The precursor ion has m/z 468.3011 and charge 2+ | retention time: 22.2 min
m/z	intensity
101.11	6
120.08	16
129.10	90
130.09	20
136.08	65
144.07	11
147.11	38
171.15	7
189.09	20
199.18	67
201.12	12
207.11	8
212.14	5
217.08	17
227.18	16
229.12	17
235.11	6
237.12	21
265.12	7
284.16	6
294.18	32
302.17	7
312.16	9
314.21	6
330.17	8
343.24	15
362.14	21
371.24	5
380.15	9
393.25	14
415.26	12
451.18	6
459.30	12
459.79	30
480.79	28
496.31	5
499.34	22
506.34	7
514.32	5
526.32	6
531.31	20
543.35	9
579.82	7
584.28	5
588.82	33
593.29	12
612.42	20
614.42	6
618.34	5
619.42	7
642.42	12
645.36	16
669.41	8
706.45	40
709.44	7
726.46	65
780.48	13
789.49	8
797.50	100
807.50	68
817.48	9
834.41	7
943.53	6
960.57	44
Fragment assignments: 147.11: y1; 294.18: y2; 393.25: y3; 506.34: y4; 619.42: y5; 706.45: y6; 807.50: y7; 543.35: b5; 642.42: b6; 789.49: b7; 129.10: y1-18; 130.09: y1-17; 212.14: b2-18; 526.32: b5-17; 101.11: a1; 614.42: a6; 459.30: prec-18^2+; 459.79: prec-17^2+; 284.16: internal-TSL-18; 302.17: internal-TSL; 314.21: internal-SLL; 415.26: internal-TSLL; 120.08: imm(F)
Candidate sequences:
  KTSLLVFK (confidence 0.99)
Protein match: H(2)/formate:CoB-CoM heterodisulfide,ferredoxin reductase subunit C1 (hdrC1, Q6LY39)
Taxon: Methanococcus maripaludis
Measured neutral mass: 934.588 Da
Likely also present: ILDTYANIRPVK (3+, m/z 468.28): 227.18: b2; 343.24: y3; 612.42: y5; 726.46: y6; 797.50: y7; 960.57: y8

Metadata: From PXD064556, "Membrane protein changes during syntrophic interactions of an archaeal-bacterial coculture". The study covers Nitratidesulfovibrio vulgaris str. Hildenborough and Methanococcus maripaludis S2. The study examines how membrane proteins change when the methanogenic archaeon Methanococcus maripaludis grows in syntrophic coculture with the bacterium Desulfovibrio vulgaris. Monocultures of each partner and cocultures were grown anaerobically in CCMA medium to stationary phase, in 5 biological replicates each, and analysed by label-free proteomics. Recorded for this sample: treatment: monoculture; material: whole cells; medium: CCMA medium, anaerobic, 37 °C; time: stationary phase. Digestion: trypsin. Mass spectrometer Orbitrap Exploris 480, fragmentation HCD.